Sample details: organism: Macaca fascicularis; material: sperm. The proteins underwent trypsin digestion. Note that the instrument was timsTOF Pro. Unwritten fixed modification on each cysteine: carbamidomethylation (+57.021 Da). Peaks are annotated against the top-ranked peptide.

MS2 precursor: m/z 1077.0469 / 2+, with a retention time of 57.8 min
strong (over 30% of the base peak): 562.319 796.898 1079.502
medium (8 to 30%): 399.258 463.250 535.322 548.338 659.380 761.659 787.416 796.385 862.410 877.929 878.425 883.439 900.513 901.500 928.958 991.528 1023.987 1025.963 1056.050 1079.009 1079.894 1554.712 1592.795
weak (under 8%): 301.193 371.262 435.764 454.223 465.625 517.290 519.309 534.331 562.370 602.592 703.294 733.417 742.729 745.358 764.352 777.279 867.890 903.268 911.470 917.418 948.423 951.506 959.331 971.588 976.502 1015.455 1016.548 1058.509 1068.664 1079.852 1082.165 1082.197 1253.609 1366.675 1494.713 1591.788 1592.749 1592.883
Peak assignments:
371.262: a(4)
399.258: b(4)
562.319: b(5)
659.380: b(6)
877.929: y(15)++
878.425: y(15)++ 13C
900.513: b(8)
1253.609: y(11)
1366.675: y(12)
1591.788: y(14)
Likeliest peptide: SLVVYPQIDYQNEGISSLK 90%
Precursor error: -12.0 ppm | Intensity explained: 25% | Cleavages seen: 5 of 18 | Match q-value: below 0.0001 | Residues the ladder does not order: S1-V4, D9-K19